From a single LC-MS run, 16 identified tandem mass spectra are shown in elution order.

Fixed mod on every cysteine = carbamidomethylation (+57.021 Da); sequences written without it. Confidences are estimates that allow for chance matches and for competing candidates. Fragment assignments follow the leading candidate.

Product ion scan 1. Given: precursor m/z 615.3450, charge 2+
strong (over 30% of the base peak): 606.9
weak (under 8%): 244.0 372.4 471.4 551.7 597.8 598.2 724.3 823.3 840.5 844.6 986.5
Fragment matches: 244.0 is y2 | 372.4 is y3 | 986.5 is b10 | 840.5 is b9-H2O | 471.4 is y4
Candidates, best first:
1. QVGTSGQTVKPK [90%]
Modifications: none; Monoisotopic mass: 1228.6776 Da; Precursor mass error: -1.7 ppm; Taxon: Desulfonema magnum

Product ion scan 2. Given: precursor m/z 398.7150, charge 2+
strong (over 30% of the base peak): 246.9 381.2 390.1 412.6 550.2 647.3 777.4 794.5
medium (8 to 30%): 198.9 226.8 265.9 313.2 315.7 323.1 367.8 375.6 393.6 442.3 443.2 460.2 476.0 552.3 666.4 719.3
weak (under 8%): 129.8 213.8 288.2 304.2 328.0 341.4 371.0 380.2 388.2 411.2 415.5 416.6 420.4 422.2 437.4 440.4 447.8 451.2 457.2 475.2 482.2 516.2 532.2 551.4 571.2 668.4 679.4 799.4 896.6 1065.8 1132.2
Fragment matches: 246.9 is y2 | 550.2 is b5 | 647.3 is b6 | 265.9 is b2 | 323.1 is b3 | 457.2 is y4-NH3 | 532.2 is b5-H2O | 551.4 is b5 13C
Candidates, best first:
1. KHGNIPM [95%]
Modifications: none; Monoisotopic mass: 795.4061 Da; Precursor mass error: +11.7 ppm; Taxon: Desulfonema magnum

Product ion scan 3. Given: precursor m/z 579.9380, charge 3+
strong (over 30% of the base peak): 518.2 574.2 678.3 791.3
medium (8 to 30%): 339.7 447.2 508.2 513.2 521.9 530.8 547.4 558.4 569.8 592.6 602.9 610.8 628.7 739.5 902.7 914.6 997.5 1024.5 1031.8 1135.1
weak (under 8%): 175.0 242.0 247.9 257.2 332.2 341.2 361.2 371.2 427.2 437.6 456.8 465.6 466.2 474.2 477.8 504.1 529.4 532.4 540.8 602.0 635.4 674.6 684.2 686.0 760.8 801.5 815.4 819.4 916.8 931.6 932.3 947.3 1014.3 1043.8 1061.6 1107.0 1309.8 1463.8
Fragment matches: 574.2 is precursor-H2O^3 | 678.3 is y6 | 791.3 is y7 | 518.2 is y5 | 447.2 is y4 | 521.9 is b10-H2O^2 | 530.8 is b10^2 | 610.8 is b11^2 | 339.7 is y6^2 | 947.3 is b9 | 474.2 is b9^2 | 504.1 is y9^2 | 332.2 is y3 | 760.8 is b14^2 | 371.2 is b3 | 242.0 is b2 | 684.2 is y13^2
Candidates, best first:
1. LKETTTGDTLCADNAK [99%]
Modifications: only the fixed ones; Monoisotopic mass: 1736.8251 Da; Precursor mass error: -18.9 ppm; Taxon: Desulfonema magnum

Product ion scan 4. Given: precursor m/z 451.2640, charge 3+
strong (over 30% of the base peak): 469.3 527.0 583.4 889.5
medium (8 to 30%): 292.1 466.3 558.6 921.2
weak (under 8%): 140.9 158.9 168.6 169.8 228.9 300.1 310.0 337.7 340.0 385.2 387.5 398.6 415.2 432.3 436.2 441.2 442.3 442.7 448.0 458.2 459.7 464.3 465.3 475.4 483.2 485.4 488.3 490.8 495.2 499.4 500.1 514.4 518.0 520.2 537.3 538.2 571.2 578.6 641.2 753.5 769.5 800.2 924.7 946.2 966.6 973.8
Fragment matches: 583.4 is y5 | 527.0 is y9^2 | 469.3 is y8^2 | 292.1 is y5^2 | 385.2 is b7^2 | 769.5 is b7 | 415.2 is b4 | 641.2 is b6 | 300.1 is b3
Candidates, best first:
1. GEIDPEKPVLVR [90%]
Modifications: none; Monoisotopic mass: 1350.7507 Da; Precursor mass error: +14.4 ppm; Taxon: Desulfonema magnum

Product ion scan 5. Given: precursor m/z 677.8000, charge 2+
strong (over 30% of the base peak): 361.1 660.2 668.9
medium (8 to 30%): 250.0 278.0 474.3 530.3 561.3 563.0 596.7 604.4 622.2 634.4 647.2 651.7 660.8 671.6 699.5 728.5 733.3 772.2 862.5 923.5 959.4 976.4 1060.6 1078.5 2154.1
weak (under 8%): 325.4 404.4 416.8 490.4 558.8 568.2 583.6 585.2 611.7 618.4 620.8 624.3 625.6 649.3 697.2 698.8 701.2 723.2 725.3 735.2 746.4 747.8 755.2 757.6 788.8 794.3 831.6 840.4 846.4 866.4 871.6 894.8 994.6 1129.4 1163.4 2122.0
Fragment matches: 668.9 is precursor-H2O^2 | 361.1 is y2 | 561.3 is y4 | 733.3 is y6 | 976.4 is y8 | 250.0 is a2 | 278.0 is b2 | 622.2 is b5 | 862.5 is y7 | 530.3 is y9-H2O^2 | 959.4 is y8-NH3 | 1060.6 is y9-NH3 | 474.3 is y3 | 1163.4 is b10-NH3 | 794.3 is b7 | 620.8 is y10^2
Candidates, best first:
1. NYTNEGDSIWR [99%]
Modifications: none; Monoisotopic mass: 1353.5949 Da; Precursor mass error: -7.0 ppm; Taxon: Desulfonema magnum

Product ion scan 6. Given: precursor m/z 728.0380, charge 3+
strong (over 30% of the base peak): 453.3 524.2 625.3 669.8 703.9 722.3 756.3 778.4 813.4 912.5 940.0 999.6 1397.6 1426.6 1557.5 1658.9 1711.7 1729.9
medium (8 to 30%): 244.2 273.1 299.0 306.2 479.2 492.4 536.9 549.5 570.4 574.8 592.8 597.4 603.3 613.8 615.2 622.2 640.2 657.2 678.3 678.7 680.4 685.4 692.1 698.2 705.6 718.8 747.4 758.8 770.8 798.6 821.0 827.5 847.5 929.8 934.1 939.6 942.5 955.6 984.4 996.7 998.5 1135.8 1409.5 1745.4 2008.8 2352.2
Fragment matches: 1426.6 is b15 | 756.3 is y6 | 722.3 is precursor-H2O^3 | 1658.9 is b17 | 1729.9 is b18 | 453.3 is y3 | 524.2 is y4 | 625.3 is y5 | 718.8 is y13-H2O^2 | 306.2 is y2 | 549.5 is y10^2 | 827.5 is y7 | 955.6 is y18^2 | 592.8 is b12^2 | 998.5 is y9 | 678.7 is b14^2 | 821.0 is b17-H2O^2 | 273.1 is b3 | 613.8 is y11^2 | 747.4 is y14-H2O^2 | 570.4 is b6 | 479.2 is b10^2
Candidates, best first:
1. SGKPVTTGDLEVGNAMTAFMR [99%]
Modifications: none; Monoisotopic mass: 2181.0558 Da; Precursor mass error: +16.6 ppm; Taxon: Desulfonema magnum

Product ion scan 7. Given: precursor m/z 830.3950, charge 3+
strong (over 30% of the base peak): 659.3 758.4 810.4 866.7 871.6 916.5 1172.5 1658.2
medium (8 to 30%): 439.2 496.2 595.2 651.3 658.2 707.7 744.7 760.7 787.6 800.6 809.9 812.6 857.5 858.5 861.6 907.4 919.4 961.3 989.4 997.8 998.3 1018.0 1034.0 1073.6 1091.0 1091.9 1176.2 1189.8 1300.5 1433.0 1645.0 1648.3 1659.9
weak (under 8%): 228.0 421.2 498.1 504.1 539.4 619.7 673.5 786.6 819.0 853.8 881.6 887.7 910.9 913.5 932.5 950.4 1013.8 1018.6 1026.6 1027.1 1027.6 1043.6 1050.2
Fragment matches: 866.7 is b15^2 | 871.6 is y7 | 758.4 is y6 | 659.3 is y5 | 1172.5 is y10 | 997.8 is b17^2 | 496.2 is y4 | 439.2 is y3 | 809.9 is b14^2 | 1300.5 is y11 | 651.3 is y11^2 | 961.3 is y16^2 | 857.5 is b15-H2O^2 | 707.7 is y12^2 or b12-H2O^2 | 595.2 is b10^2 | 1091.0 is b19^2 | 421.2 is y3-H2O | 913.5 is b8
Candidates, best first:
1. NPMIITDKYIQDGEIVYGEYK [99%]
Modifications: none; Monoisotopic mass: 2488.2196 Da; Precursor mass error: -22.6 ppm; Taxon: Desulfonema magnum

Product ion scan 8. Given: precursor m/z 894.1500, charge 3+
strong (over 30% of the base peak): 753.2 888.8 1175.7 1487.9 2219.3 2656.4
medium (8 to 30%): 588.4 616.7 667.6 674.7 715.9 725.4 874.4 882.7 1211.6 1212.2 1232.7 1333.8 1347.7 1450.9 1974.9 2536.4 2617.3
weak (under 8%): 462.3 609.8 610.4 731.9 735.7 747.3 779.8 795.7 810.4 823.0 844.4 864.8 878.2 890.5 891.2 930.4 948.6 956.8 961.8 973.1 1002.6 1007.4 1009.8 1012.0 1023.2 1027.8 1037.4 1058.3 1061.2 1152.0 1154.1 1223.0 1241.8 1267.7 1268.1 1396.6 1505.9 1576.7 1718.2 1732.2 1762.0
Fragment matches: 753.2 is b14^2 | 1175.7 is y10 | 1487.9 is b14-H2O | 2219.3 is b20 | 674.7 is b12^2 | 1232.7 is y11 | 1211.6 is b22^2 | 588.4 is y10^2 | 1347.7 is b12 | 1333.8 is y12 | 667.6 is y12^2 | 715.9 is b13-H2O^2 | 616.7 is y11^2 | 874.4 is y8-H2O | 1505.9 is b14 | 890.5 is b8 | 462.3 is y4 | 795.7 is y7 | 731.9 is y13^2 | 1267.7 is b23^2
Candidates, best first:
1. AKHETPLLSQLETGPWPSFVSDIK [90%]
Modifications: none; Monoisotopic mass: 2679.3908 Da; Precursor mass error: +13.9 ppm; Taxon: Desulfonema magnum

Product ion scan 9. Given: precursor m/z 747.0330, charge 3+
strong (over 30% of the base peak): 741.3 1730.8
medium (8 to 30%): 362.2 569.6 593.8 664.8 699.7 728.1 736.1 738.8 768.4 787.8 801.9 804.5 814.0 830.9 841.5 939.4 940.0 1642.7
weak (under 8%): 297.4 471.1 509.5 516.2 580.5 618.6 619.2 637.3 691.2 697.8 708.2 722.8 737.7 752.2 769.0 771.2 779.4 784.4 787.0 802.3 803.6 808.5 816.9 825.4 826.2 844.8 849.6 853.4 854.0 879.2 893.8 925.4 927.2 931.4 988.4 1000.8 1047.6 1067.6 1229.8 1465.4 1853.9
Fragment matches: 741.3 is precursor-H2O^3 | 1730.8 is b17 | 939.4 is b18^2 | 362.2 is y3 | 699.7 is b13^2 or y14-H2O^2 | 801.9 is b15^2 | 728.1 is b14^2 | 569.6 is b11^2 | 841.5 is y8 | 1642.7 is y16-H2O or b16-NH3 | 853.4 is a8 | 708.2 is y14^2 | 580.5 is y5 | 637.3 is y6 | 1067.6 is b10 | 784.4 is y7
Candidates, best first:
1. HWLAANMGGEAFLGFGAFNTK [99%]
Modifications: none; Monoisotopic mass: 2238.0680 Da; Precursor mass error: +4.1 ppm; Taxon: Desulfonema magnum

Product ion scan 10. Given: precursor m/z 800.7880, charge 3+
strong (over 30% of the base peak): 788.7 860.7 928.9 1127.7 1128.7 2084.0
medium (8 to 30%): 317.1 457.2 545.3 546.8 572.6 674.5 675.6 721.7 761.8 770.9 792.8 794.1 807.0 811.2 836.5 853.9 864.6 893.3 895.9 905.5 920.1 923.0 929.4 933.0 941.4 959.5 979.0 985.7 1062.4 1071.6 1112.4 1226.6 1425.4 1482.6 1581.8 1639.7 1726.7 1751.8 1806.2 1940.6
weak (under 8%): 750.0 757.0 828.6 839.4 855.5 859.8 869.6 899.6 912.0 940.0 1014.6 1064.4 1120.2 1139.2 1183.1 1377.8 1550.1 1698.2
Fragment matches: 1127.7 is b22^2 | 860.7 is y8 | 928.9 is b18^2 | 2084.0 is b20 | 959.5 is y9 | 770.9 is b15^2 | 985.7 is b9 | 721.7 is b14^2 | 905.5 is y18-H2O^2 | 545.3 is y5 | 674.5 is y6 | 979.0 is y19^2 | 317.1 is y3
Candidates, best first:
1. KAMLEDIAILTGGQVVSEDLGIK [90%]
Modifications: none; Monoisotopic mass: 2399.2982 Da; Precursor mass error: +18.3 ppm; Taxon: Desulfonema magnum

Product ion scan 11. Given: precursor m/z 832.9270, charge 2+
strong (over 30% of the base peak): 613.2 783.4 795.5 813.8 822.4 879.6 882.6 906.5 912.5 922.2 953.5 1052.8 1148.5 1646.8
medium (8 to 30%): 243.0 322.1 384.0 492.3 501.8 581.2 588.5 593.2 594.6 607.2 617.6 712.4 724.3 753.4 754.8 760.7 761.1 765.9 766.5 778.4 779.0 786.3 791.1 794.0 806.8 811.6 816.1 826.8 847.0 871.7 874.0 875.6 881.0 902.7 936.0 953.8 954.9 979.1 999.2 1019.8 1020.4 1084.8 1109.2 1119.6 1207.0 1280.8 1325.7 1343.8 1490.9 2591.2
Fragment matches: 953.5 is y8 | 882.6 is y7 | 1052.8 is y9 | 912.5 is b9 | 783.4 is b8 | 613.2 is b6 | 712.4 is b7 | 322.1 is y2 | 1490.9 is b14 | 766.5 is y14-H2O^2 or b8-NH3 | 753.4 is y6 | 1343.8 is b13 | 492.3 is y4 | 593.2 is y5 | 1280.8 is y11 | 1325.7 is b13-H2O
Candidates, best first:
1. DLGVDIVAECTGLFR [99%]
Modifications: only the fixed ones; Monoisotopic mass: 1663.8240 Da; Precursor mass error: +9.3 ppm; Taxon: Desulfonema magnum

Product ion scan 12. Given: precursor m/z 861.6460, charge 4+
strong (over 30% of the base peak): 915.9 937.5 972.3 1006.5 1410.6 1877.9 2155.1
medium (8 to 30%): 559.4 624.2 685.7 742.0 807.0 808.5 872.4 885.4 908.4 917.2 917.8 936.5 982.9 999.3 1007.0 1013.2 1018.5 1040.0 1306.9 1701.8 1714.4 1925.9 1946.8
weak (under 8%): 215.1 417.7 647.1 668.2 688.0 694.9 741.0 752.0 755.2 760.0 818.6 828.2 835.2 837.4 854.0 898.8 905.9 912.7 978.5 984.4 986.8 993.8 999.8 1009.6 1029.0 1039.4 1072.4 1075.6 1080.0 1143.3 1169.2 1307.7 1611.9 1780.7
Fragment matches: 972.3 is y18^2 | 982.9 is b17^2 | 936.5 is y17^2 | 1701.8 is b15 | 872.4 is y16^2 or y9-H2O | 917.2 is b16^2 | 1925.9 is y18-NH3 | 559.4 is y11^2 | 624.2 is y12^2 | 694.9 is b12^2 | 741.0 is y14^2 | 837.4 is a8 | 215.1 is b2
Candidates, best first:
1. DVDVAEVHDCFTIAEMMAYENLGFAKPGEGK [90%]
Modifications: only the fixed ones; Monoisotopic mass: 3442.5520 Da; Precursor mass error: +0.8 ppm; Taxon: Desulfonema magnum

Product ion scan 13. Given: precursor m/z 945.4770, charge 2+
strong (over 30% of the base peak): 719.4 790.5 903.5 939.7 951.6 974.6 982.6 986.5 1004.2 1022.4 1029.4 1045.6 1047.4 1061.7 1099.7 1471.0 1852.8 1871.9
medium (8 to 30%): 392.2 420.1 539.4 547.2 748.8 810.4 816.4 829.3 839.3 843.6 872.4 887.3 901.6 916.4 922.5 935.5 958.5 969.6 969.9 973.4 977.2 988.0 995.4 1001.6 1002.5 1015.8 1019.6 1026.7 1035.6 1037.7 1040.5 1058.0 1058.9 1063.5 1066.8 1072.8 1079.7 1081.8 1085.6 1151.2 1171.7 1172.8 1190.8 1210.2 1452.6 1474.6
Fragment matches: 1061.7 is y11 | 790.5 is y8 | 974.6 is y10 | 719.4 is y7 | 1471.0 is b15 | 903.5 is y9 | 1171.7 is b12 | 829.3 is b8 | 1172.8 is b12 13C | 916.4 is b9 | 969.6 is b10-H2O
Candidates, best first:
1. LVDASDVESAIASLVSEGK [90%]
Modifications: none; Monoisotopic mass: 1888.9630 Da; Precursor mass error: -12.4 ppm; Taxon: Desulfonema magnum

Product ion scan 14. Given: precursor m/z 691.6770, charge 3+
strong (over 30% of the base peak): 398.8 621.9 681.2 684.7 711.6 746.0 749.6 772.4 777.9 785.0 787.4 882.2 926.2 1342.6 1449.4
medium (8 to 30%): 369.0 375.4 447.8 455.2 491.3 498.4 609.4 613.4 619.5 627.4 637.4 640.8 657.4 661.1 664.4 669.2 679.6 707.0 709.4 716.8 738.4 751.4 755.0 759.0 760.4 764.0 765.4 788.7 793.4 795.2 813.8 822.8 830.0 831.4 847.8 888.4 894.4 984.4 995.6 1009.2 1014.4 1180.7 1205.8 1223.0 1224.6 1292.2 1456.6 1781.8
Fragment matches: 772.4 is y15^2 | 621.9 is y12^2 | 746.0 is b15^2 | 765.4 is b16-H2O^2 | 894.4 is y8 or y17^2 | 847.8 is b17^2 | 831.4 is b8 | 491.3 is y9^2 | 707.0 is y14^2 | 888.4 is b9 | 447.8 is y8^2 | 661.1 is b6
Candidates, best first:
1. GDLIMMGIGGFSPLTGFMTK [90%]
Modifications: none; Monoisotopic mass: 2072.0145 Da; Precursor mass error: -2.6 ppm; Taxon: Desulfonema magnum

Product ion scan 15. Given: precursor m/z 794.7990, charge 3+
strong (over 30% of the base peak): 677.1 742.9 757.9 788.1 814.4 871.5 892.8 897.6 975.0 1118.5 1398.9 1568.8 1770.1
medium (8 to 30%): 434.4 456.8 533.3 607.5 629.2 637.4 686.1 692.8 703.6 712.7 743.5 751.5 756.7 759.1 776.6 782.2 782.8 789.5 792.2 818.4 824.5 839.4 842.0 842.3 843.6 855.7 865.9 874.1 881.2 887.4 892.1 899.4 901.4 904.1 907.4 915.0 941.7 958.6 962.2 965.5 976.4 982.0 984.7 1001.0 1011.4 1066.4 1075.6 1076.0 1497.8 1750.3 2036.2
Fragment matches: 1568.8 is y16 or b17 | 1398.9 is y14 | 871.5 is y9 | 814.4 is b9 or y8 | 1118.5 is b24^2 | 975.0 is b21^2 | 842.3 is y18^2 | 1497.8 is y15 | 2036.2 is b22 | 958.6 is y10 | 984.7 is b11 | 756.7 is b16^2 | 824.5 is b18-H2O^2 | 434.4 is y4 | 1066.4 is b23-H2O^2 | 533.3 is y5 | 881.2 is b19-H2O^2 | 1075.6 is b23^2
Candidates, best first:
1. SILSSLVGGAVPMVISGPLAVSISK [90%]
Modifications: none; Monoisotopic mass: 2381.3604 Da; Precursor mass error: +6.2 ppm; Taxon: Desulfonema magnum

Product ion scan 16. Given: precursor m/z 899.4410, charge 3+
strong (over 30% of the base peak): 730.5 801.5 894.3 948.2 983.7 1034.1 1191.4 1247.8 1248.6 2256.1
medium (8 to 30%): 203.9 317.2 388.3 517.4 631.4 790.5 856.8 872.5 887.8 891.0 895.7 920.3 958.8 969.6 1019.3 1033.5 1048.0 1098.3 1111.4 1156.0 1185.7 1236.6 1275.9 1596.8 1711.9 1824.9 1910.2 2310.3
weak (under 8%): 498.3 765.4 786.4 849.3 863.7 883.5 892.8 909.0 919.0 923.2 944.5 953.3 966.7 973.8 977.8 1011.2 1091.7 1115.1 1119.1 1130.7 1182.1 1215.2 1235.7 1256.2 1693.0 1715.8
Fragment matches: 983.7 is b18^2 | 948.2 is y18-H2O^2 or b17^2 | 730.5 is y7 | 801.5 is y8 | 631.4 is y6 | 317.2 is y3 | 856.8 is b15^2 | 1033.5 is b19^2 | 872.5 is y9 | 1824.9 is b16 | 388.3 is y4 | 1711.9 is b15 | 1275.9 is b24^2 | 517.4 is y5 | 1111.4 is b10-H2O | 883.5 is b8
Candidates, best first:
1. EVVDPEDVDMLQDLIIAAVNEALGK [90%]
Modifications: none; Monoisotopic mass: 2695.3626 Da; Precursor mass error: -22.8 ppm; Taxon: Desulfonema magnum

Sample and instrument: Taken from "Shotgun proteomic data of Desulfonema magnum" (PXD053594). Organism: Desulfonema magnum str. Montpellier. Experimental condition: material: cells; medium: 4-hydroxybenzoate; extract: whole-cell lysate, in-solution tryptic digest (shotgun). Protease used: trypsin. Acquisition instrument: Bruker Daltonics amaZon series. MS2 resolution: low (0.5 m/z tolerance).